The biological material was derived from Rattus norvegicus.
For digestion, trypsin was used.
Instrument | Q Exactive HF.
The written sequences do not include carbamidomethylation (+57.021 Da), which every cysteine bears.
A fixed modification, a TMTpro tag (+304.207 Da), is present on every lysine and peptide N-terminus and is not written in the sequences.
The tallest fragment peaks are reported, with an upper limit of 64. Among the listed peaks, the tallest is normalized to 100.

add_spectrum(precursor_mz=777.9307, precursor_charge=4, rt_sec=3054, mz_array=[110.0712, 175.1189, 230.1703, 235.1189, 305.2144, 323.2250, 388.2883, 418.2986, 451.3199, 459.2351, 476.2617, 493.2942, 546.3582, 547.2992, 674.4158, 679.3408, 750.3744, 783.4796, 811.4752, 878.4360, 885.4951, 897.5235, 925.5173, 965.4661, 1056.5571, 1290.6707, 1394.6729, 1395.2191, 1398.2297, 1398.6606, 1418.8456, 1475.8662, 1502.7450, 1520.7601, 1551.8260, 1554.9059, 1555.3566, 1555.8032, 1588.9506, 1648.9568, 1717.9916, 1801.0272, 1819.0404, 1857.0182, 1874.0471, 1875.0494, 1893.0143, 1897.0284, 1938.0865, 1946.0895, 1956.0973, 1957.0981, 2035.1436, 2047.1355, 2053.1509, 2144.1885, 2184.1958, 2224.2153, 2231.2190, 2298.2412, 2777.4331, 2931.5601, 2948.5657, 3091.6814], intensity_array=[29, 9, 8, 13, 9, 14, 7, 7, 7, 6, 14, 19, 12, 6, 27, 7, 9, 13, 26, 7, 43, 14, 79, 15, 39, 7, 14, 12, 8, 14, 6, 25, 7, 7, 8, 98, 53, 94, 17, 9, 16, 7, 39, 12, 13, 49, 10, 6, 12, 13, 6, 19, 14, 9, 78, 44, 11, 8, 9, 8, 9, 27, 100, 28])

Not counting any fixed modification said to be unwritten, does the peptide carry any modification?
Nope.

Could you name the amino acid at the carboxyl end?
Arginine (R).

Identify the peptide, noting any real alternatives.
LQQHNMPHTELGTKPLQAPGFR
Probability: 0.99
Next best: nothing close

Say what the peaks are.
| m/z | ion |
|---|---|
| 110.07 | imm. H |
| 175.12 | y(1)+ |
| 235.12 | int(PH) |
| 305.21 | cleaved tag |
| 418.30 | b(1)+ |
| 459.24 | y(4)-NH3+ |
| 476.26 | y(4)+ |
| 546.36 | b(2)+ |
| 547.30 | y(5)+ |
| 674.42 | b(3)+ |
| 783.48 | a(4)+ |
| 811.48 | b(4)+ |
| 885.50 | y(8)+ |
| 897.52 | a(5)+ |
| 925.52 | b(5)+ |
| 1056.56 | b(6)+ |
| 1290.67 | b(8)+ |
| 1418.85 | y(10)+ |
| 1475.87 | y(11)+ |
| 1502.75 | b(10)-H2O+ |
| 1520.76 | b(10)+ |
| 1588.95 | y(12)+ |
| 1717.99 | y(13)+ |
| 1801.03 | y(14)-H2O+ |
| 1819.04 | y(14)+ |
| 1938.09 | y(15)-H2O+ |
| 1956.10 | y(15)+ |
| 2035.14 | y(16)-H2O+ |
| 2053.15 | y(16)+ |
| 2184.20 | y(17)+ |
| 2224.22 | b(14)+ |
| 2298.24 | y(18)+ |